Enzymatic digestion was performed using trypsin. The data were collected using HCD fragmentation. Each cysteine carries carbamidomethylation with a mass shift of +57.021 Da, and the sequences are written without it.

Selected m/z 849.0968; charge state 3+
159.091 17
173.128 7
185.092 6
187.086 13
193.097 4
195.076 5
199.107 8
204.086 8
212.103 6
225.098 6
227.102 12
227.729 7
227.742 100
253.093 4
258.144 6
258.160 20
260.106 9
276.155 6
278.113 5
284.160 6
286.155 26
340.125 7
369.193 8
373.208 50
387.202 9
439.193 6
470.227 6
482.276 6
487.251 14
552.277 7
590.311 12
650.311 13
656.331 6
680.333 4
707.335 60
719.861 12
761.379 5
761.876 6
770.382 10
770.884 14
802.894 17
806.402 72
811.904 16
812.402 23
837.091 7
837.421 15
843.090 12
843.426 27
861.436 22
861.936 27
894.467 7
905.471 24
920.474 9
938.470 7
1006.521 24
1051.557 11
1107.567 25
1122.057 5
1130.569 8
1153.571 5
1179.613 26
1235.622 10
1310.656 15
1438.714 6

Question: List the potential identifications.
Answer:
1) VWTIVSHDLQMQTTVVGYNPEK (confidence 99%)

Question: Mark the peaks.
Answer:
y(2) 276.155
y(3) 373.208
y(4) 487.251
y(5) 650.311
y(6) 707.335
y(7) 806.402
y(8) 905.471
y(9) 1006.521
y(10) 1107.567
y(11) 1235.622
y(20)++ 1130.569
b(2) 286.155
b(3) 387.202
b(8) 938.470
b(9) 1051.557
b(10) 1179.613
b(10)++ 590.311
b(11) 1310.656
b(12) 1438.714
b(12)++ 719.861
b(13)++ 770.382
y(2)-H2O 258.144
y(4)-NH3 470.227
y(20)-NH3++ 1122.057
b(3)-H2O 369.193
b(4)-H2O 482.276
b(13)-H2O++ 761.379
b(13)-NH3++ 761.876
b(14)-H2O++ 811.904
b(14)-NH3++ 812.402
b(15)-H2O++ 861.436
a(2) 258.160
p-H2O+++ 843.090
p-NH3+++ 843.426
int. PE-CO 199.107
int. NP 212.103
int. SH 225.098
int. PE 227.102
int. HD 253.093
int. QM 260.106
int. YN 278.113
int. SHD 340.125
int. VSHD 439.193
Imm-W 159.091
b(13)++ isotope 770.884
b(15)-H2O++ isotope 861.936

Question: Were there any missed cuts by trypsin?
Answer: None.